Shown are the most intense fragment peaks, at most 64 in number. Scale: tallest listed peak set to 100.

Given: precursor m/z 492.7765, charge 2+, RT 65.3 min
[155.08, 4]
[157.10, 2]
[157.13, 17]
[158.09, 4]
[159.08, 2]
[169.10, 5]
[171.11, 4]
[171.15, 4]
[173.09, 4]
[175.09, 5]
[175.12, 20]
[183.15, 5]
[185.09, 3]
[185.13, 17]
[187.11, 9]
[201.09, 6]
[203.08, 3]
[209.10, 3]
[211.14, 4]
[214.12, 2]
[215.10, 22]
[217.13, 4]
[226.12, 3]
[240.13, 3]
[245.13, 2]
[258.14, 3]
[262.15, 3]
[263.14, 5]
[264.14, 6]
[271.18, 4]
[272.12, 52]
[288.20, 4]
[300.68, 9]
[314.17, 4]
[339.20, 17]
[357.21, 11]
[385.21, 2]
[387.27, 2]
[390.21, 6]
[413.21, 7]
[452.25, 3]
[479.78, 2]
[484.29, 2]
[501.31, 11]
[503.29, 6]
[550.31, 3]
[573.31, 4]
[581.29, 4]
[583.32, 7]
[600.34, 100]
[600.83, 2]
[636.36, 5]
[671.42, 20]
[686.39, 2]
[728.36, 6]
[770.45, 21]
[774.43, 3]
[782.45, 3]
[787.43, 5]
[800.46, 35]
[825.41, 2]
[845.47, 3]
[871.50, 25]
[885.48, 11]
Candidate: VDGLPLQSR (firm, 99%)
Modified residues: none | Molecular formula: C42H73N13O14 | Calculated monoisotopic mass: 983.5400 Da | Bond coverage: 8 of 8 | Protein: Endolytic murein transglycosylase (mltG, Q5LR61) | Protein positions: 238-246 | Observed mass: 983.538 Da
Annotation: {"y5": 600.34, "b3": 272.12, "b2": 215.10, "y7": 770.45, "y1": 175.12, "PLQ internal": 339.20, "y8": 885.48, "a4": 357.21, "a2": 187.11, "y5^2": 300.68, "y5-17": 583.32, "y4": 503.29, "y3": 390.21, "LP-28 internal": 183.15, "y1-17": 158.09, "LP internal": 211.14, "GL internal": 171.11, "y2": 262.15, "y2-17": 245.13, "b4": 385.21}

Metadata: The study's record names Alteromonas macleodii and Ruegeria pomeroyi DSS-3. Experimental condition: strain: DSS-3; material: cells; medium: acetate. Proteolysis was carried out with trypsin. Recorded on Orbitrap Fusion.